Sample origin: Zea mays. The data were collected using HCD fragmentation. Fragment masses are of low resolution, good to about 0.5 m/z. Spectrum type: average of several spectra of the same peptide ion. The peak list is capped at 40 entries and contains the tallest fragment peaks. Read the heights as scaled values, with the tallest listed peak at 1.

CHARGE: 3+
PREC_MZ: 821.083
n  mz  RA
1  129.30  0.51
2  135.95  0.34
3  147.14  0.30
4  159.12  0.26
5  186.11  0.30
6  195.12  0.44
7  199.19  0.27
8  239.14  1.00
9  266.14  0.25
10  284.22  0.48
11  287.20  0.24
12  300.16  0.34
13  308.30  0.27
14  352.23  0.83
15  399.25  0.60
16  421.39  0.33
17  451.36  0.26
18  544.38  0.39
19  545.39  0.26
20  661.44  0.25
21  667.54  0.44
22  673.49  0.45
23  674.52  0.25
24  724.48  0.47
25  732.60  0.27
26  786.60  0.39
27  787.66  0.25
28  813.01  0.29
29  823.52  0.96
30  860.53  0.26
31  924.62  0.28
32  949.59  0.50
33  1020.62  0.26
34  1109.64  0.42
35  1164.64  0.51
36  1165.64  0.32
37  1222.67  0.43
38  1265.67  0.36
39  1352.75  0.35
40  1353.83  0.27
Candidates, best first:
- THIVTDGVTGQSTGSAYIEFLHK, 99%
PTMs: none
Monoisotopic mass: 2460.2285 Da
Explained intensity: 69%
Backbone bonds with an ion: 18 of 22
Ion assignments: y1 at 147.14; y2 at 284.22; y3 2+ at 199.19; y4 at 544.38; y5 at 673.49; y6 at 786.60; y7 at 949.59; y8 at 1020.62; y10 at 1164.64; y11 at 1265.67; y12 at 1352.75; b2 at 239.14; b3 at 352.23; b4 at 451.36; b6 at 667.54; b7 at 724.48; b8 at 823.52; b9 at 924.62; b11 at 1109.64; y2-H2O at 266.14; y16-H2O 2+ at 860.53; imm Y at 135.95; y5 M+1 at 674.52; y6 M+1 at 787.66; y10 M+1 at 1165.64; y12 M+1 at 1353.83